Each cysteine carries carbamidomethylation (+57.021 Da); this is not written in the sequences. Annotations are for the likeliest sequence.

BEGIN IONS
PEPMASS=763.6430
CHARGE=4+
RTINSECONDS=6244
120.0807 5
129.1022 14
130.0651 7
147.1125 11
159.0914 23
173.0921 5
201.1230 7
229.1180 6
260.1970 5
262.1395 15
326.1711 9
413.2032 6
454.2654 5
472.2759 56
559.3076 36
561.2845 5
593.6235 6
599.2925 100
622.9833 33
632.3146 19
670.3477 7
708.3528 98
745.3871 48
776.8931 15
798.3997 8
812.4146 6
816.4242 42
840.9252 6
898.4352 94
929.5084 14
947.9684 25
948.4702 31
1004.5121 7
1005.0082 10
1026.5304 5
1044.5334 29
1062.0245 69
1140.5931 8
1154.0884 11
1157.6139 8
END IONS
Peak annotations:
ion	m/z
y1	147.1125
y2	262.1395
y4	472.2759
y5	559.3076
y6	745.3871
y7	816.4242
y8	929.5084
y9	1044.5334
y10	1157.6139
b13^2+	776.8931
b14^2+	812.4146
b15^2+	840.9252
b16^2+	898.4352
b16^3+	599.2925
b17^2+	947.9684
b17^3+	632.3146
b18^2+	1004.5121
b19^2+	1062.0245
b21^2+	1154.0884
y1-H2O	129.1022
y4-H2O	454.2654
y9-H2O	1026.5304
y10-NH3	1140.5931
a2	173.0921
int(LD-CO)	201.1230
int(LD)	229.1180
int(PLD)	326.1711
int(SPLD)	413.2032
immonium W	159.0914
b17^2+ M+1	948.4702
b18^2+ M+1	1005.0082
Putative IDs:
* AETWRCLATLRGHAGDVLDLAWSPLDK [0.99]
Calculated monoisotopic mass: 3050.5396 Da
Mass error: +1.1 ppm
Share of listed intensity explained: 81%
Bonds covered: 13 of 26
Protein match: Protein HIRA (LOC113508766, A0A7E5X5C0)
Location: 132-158
Species: Trichoplusia ni
Measured neutral mass: 3050.543 Da
Order taken from the database: A1-H13, P24-L25

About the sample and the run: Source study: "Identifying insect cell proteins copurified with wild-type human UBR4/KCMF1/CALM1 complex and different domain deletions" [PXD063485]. The analysed material came from Trichoplusia ni. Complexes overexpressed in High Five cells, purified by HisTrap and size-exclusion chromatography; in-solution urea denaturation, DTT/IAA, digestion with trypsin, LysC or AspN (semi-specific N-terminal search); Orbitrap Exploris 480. Conditions of this sample: strain: High Five cells; material: purified recombinant human UBR4/KCMF1/CALM1 complex with copurified insect proteins; extract: HisTrap affinity and size-exclusion purification. Enzymatic digestion was performed using trypsin. For these measurements the instrument was Orbitrap Exploris 480 and fragmentation was done by HCD.